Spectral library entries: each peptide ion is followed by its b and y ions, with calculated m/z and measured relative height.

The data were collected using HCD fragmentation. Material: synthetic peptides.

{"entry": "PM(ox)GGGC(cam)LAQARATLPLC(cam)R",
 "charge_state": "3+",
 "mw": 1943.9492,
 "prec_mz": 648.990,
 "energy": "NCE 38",
 "Mz": [175.119, 245.095, 273.147, 302.117, 335.150, 448.234, 529.300, 545.286, 576.190, 593.330, 628.848, 685.390, 689.275, 759.418, 765.406, 793.916, 822.427, 830.455, 850.938, 924.456],
 "ab": [0.293, 0.197, 0.018, 0.026, 0.030, 0.020, 0.026, 0.188, 0.017, 0.069, 0.190, 0.131, 0.017, 0.049, 0.057, 0.115, 0.208, 0.105, 1.000, 0.105],
 "assignment": ["y1", "b2", "y4²⁺", "b3", "y2", "y3", "y9²⁺", "y4", "b6", "y10²⁺", "y11²⁺", "y12²⁺", "b7", "y6", "y13²⁺", "y14²⁺", "y15²⁺", "y7", "y16²⁺", "y17²⁺"]}

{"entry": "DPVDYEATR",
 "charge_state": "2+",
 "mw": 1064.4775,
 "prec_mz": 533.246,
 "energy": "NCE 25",
 "Mz": [175.119, 213.087, 276.167, 312.155, 347.204, 427.182, 475.733, 476.246, 639.310, 754.337, 853.405],
 "ab": [0.143, 0.302, 0.062, 0.352, 0.134, 0.223, 0.440, 0.383, 0.469, 1.000, 0.359],
 "assignment": ["y1", "b2", "y2", "b3", "y3", "b4", "y8²⁺", "y4", "y5", "y6", "y7"]}

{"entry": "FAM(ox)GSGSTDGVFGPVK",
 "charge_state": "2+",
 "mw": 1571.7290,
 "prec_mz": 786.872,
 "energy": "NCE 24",
 "Mz": [147.113, 219.113, 246.181, 343.234, 366.148, 400.255, 423.170, 510.202, 532.275, 547.324, 677.819, 703.414, 713.338, 818.441, 870.330, 919.488, 1006.520, 1026.420, 1063.542, 1150.574, 1207.595, 1354.631],
 "ab": [0.196, 0.140, 0.054, 0.068, 0.494, 0.458, 0.101, 0.175, 0.076, 0.392, 1.000, 0.240, 0.281, 0.174, 0.087, 0.273, 0.228, 0.085, 0.659, 0.224, 0.843, 0.116],
 "assignment": ["y1", "b2", "y2", "y3", "b3", "y4", "b4", "b5", "y11²⁺", "y5", "y14²⁺", "y7", "y15²⁺", "y8", "b9", "y9", "y10", "b11", "y11", "y12", "y13", "y14"]}

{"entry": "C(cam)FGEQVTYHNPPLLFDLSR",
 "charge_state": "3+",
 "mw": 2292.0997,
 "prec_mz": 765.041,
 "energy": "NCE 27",
 "Mz": [175.119, 308.106, 365.128, 375.235, 480.779, 494.170, 529.306, 561.737, 618.759, 637.330, 654.857, 736.388, 750.414, 786.912, 836.446, 863.499, 900.476, 960.551, 964.997, 993.508, 1057.604, 1067.042, 1171.647, 1236.510, 1471.769],
 "ab": [0.087, 0.292, 0.151, 0.091, 0.062, 0.102, 0.457, 0.066, 0.194, 0.155, 0.072, 0.150, 0.078, 0.213, 0.174, 0.042, 0.175, 0.203, 0.164, 1.000, 0.550, 0.110, 0.173, 0.102, 0.052],
 "assignment": ["y1", "b2", "b3", "y3", "y8²⁺", "b4", "y9²⁺", "b9²⁺", "b10²⁺", "y5", "y11²⁺", "y12²⁺", "y6", "y13²⁺", "y14²⁺", "y7", "y15²⁺", "y8", "y16²⁺", "y17²⁺", "y9", "y18²⁺", "y10", "b10", "y12"]}

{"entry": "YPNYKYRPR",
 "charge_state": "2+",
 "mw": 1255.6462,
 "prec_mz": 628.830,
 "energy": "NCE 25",
 "Mz": [175.119, 261.123, 272.172, 375.166, 498.772, 538.230, 547.299, 591.336, 666.325, 719.431, 882.494, 985.489, 996.537, 1082.542],
 "ab": [0.123, 0.164, 0.276, 0.128, 0.379, 0.124, 1.000, 0.220, 0.115, 0.166, 0.122, 0.208, 0.206, 0.082],
 "assignment": ["y1", "b2", "y2", "b3", "y7²⁺", "b4", "y8²⁺", "y4", "b5", "y5", "y6", "b7", "y7", "b8"]}

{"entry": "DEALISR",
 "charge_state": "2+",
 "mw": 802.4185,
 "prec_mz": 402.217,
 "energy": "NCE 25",
 "Mz": [175.119, 244.663, 245.077, 262.151, 280.182, 316.114, 344.703, 375.235, 429.198, 488.319, 559.356, 688.399],
 "ab": [0.047, 0.018, 0.611, 0.165, 0.007, 0.301, 0.001, 0.499, 0.041, 0.481, 1.000, 0.007],
 "assignment": ["y1", "y4²⁺", "b2", "y2", "y5²⁺", "b3", "y6²⁺", "y3", "b4", "y4", "y5", "y6"]}

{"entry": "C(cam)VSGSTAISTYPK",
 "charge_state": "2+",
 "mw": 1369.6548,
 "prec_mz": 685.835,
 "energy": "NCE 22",
 "Mz": [244.166, 260.106, 347.138, 595.309, 880.477, 967.509, 1024.531, 1111.563, 1127.504],
 "ab": [0.103, 0.435, 0.094, 0.083, 0.153, 0.063, 0.208, 1.000, 0.188],
 "assignment": ["y2", "b2", "b3", "y5", "y8", "y9", "y10", "y11", "b11"]}

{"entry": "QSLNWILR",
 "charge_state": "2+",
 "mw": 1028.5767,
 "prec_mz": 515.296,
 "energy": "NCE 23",
 "Mz": [175.119, 216.098, 288.203, 329.182, 351.208, 401.287, 407.750, 443.225, 451.266, 587.366, 629.304, 701.409, 742.388, 814.493, 855.472, 901.525],
 "ab": [0.409, 0.205, 0.735, 0.085, 0.136, 1.000, 0.120, 0.039, 0.018, 0.759, 0.012, 0.525, 0.025, 0.420, 0.010, 0.177],
 "assignment": ["y1", "b2", "y2", "b3", "y5²⁺", "y3", "y6²⁺", "b4", "y7²⁺", "y4", "b5", "y5", "b6", "y6", "b7", "y7"]}

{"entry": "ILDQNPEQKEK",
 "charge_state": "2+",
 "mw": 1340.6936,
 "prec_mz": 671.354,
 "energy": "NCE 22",
 "Mz": [147.113, 227.175, 276.155, 342.202, 404.250, 470.261, 500.757, 532.309, 558.270, 584.304, 598.301, 614.812, 661.352, 758.404, 810.399, 872.447, 938.458, 1000.506, 1115.533, 1195.595],
 "ab": [0.206, 0.333, 0.149, 0.188, 0.136, 0.103, 0.626, 0.171, 1.000, 0.327, 0.086, 0.535, 0.038, 0.748, 0.097, 0.308, 0.082, 0.125, 0.486, 0.210],
 "assignment": ["y1", "b2", "y2", "b3", "y3", "b4", "y8²⁺", "y4", "y9²⁺", "b5", "b10²⁺", "y10²⁺", "y5", "y6", "b7", "y7", "b8", "y8", "y9", "b10"]}

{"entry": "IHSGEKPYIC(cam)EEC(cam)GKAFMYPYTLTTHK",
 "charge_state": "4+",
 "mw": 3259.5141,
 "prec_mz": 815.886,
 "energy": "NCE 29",
 "Mz": [147.113, 251.150, 284.172, 338.182, 385.219, 480.761, 486.267, 524.246, 562.293, 593.290, 599.351, 652.341, 657.811, 700.399, 722.332, 863.462, 894.906, 960.515, 1004.131, 1118.497, 1123.578, 1151.010],
 "ab": [0.114, 0.867, 0.155, 0.117, 0.094, 0.557, 0.188, 0.096, 0.166, 0.096, 0.089, 0.117, 0.080, 0.326, 0.078, 0.179, 0.095, 1.000, 0.170, 0.161, 0.279, 0.126],
 "assignment": ["y1", "b2", "y2", "b3", "y3", "y8²⁺", "y4", "b5", "y9²⁺", "b10²⁺", "y5", "b6", "b11²⁺", "y6", "b12²⁺", "y7", "b15²⁺", "y8", "y25³⁺", "y18²⁺", "y9", "b19²⁺"]}